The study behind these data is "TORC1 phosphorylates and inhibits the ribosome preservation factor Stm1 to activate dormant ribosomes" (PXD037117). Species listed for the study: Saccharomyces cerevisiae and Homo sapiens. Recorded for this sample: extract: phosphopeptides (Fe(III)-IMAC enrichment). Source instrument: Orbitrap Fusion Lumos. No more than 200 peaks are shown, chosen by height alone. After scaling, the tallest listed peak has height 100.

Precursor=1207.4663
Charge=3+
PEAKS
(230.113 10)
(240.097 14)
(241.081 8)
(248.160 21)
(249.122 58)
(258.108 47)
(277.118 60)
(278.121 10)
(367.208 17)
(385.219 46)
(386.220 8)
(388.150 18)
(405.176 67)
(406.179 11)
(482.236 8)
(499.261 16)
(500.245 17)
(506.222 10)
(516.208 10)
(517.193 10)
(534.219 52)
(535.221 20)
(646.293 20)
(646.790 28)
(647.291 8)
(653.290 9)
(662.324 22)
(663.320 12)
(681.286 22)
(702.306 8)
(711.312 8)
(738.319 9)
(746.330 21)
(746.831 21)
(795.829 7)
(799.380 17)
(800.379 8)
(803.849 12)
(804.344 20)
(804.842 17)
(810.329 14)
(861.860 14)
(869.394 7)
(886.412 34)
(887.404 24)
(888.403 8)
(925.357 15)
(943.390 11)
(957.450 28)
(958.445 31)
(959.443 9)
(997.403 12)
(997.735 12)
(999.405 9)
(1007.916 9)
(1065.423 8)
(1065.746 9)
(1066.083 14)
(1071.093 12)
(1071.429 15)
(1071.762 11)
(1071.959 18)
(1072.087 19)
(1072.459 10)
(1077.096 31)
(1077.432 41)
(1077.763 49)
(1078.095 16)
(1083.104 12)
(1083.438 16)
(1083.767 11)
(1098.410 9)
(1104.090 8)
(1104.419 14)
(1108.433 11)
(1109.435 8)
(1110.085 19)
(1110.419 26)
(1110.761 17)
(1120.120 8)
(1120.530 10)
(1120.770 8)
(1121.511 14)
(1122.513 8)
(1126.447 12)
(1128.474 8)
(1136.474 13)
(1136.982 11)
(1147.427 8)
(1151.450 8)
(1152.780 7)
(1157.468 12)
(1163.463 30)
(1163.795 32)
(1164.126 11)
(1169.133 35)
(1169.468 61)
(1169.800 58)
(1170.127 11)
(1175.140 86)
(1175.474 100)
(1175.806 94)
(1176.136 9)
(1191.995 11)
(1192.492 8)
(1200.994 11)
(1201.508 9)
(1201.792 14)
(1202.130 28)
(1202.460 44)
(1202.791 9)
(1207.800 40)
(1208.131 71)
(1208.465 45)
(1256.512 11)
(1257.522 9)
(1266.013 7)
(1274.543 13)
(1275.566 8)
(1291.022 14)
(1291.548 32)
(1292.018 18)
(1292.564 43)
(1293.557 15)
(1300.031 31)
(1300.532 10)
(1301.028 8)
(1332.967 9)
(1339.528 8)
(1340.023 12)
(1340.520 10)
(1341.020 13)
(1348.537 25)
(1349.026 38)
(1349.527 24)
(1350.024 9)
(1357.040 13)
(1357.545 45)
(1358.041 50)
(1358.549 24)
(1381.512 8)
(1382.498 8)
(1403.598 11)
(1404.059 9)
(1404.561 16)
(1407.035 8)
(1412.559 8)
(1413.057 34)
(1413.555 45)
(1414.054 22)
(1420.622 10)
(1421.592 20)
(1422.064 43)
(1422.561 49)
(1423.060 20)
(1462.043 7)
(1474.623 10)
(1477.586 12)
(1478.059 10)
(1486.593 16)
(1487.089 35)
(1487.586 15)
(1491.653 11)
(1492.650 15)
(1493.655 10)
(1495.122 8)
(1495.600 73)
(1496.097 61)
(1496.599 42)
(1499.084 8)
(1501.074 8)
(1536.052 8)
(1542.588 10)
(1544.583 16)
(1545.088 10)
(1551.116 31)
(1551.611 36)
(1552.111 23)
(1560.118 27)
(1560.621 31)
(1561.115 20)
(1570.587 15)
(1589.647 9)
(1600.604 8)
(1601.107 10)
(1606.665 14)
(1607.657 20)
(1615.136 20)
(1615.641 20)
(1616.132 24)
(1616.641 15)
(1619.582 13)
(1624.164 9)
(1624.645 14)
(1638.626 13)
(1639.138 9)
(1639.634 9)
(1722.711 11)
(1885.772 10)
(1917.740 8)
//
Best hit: FEQEFEDS(ph)EEEKEYDDAEGNYASHYNHTK 0.99
Formula: C152H207N38O64P
Mass error: -2.2 ppm
Matched intensity: 30%
Cleavages seen: 17 of 28
Observed mass: 3619.377 Da
Fragment annotation:
| m/z | ion |
|---|---|
| 240.097 | internal AEG-H2O |
| 248.160 | y2 |
| 249.122 | a2 |
| 258.108 | internal AEG |
| 277.118 | b2 |
| 278.121 | b2 isotope |
| 367.208 | y3-H2O |
| 385.219 | y3 |
| 386.220 | y3 isotope |
| 388.150 | b3-NH3 |
| 405.176 | b3 |
| 406.179 | b3 isotope |
| 482.236 | y4-NH3 |
| 499.261 | y4 |
| 506.222 | a4 |
| 516.208 | b4-H2O |
| 517.193 | b4-NH3 |
| 534.219 | b4 |
| 535.221 | b4 isotope |
| 646.293 | y11^2+ |
| 646.790 | y11^2+ isotope |
| 647.291 | y11^2+ 2nd isotope |
| 653.290 | a5 |
| 662.324 | y5 |
| 663.320 | y5 isotope |
| 681.286 | b5 |
| 702.306 | y12-NH3^2+ |
| 746.330 | y13^2+ |
| 746.831 | y13^2+ isotope |
| 799.380 | y6 |
| 800.379 | y6 isotope |
| 803.849 | y14^2+ |
| 804.344 | y14^2+ isotope |
| 804.842 | y14^2+ 2nd isotope |
| 810.329 | b6 |
| 869.394 | y7-NH3 |
| 886.412 | y7 |
| 887.404 | y7 isotope |
| 888.403 | y7 2nd isotope |
| 925.357 | b7 |
| 957.450 | y8 |
| 958.445 | y8 isotope |
| 959.443 | y8 2nd isotope |
| 1191.995 | y20-NH3^2+ |
| 1192.492 | y20-NH3^2+ isotope |
| 1201.792 | parent-NH3^3+ |
| 1202.130 | parent-NH3^3+ isotope |
| 1202.460 | parent-NH3^3+ 2nd isotope |
| 1202.791 | parent-NH3^3+ 3rd isotope |
| 1256.512 | y21-NH3^2+ |
| 1274.543 | y11-NH3 |
| 1275.566 | y11-NH3 isotope |
| 1357.040 | y23-H3PO4^2+ |
| 1381.512 | b11-H3PO4 |
| 1382.498 | b11-H3PO4 isotope |
| 1403.598 | y12-NH3 |
| 1420.622 | y12 |
| 1462.043 | y24-NH3^2+ |
| 1474.623 | y13-NH3 |
| 1491.653 | y13 |
| 1492.650 | y13 isotope |
| 1493.655 | y13 2nd isotope |
| 1589.647 | y14-NH3 |
| 1638.626 | b13-H3PO4 |
| 1639.634 | b13-H3PO4 isotope |